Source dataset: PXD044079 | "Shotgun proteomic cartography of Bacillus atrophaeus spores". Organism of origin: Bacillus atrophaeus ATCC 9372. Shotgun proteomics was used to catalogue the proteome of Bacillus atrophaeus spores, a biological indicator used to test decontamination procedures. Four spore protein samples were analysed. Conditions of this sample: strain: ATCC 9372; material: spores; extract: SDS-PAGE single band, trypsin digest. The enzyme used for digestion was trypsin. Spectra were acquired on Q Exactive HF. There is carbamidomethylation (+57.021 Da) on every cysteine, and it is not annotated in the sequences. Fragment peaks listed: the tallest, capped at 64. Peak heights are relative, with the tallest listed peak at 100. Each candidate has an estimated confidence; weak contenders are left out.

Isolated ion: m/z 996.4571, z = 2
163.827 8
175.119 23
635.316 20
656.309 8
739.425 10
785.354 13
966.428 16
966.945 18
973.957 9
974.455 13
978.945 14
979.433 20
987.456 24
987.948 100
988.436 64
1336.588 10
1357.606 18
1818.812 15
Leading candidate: YISRDQVSEEETNHER
Chance of being right: 90%
Could also be: none close
Modifications: none; From protein: Elongation factor Ts (tsf, A0ABM5LWE4); Location: 191-206; Protein's organism: Bacillus atrophaeus; Precursor neutral mass: 1990.900 Da
Peak annotations: 987.948 [parent-NH3++], 987.456 [parent-H2O++], 175.119 [y1], 635.316 [b5], 1357.606 [y11], 785.354 [y6], 1336.588 [b11], 656.309 [y5]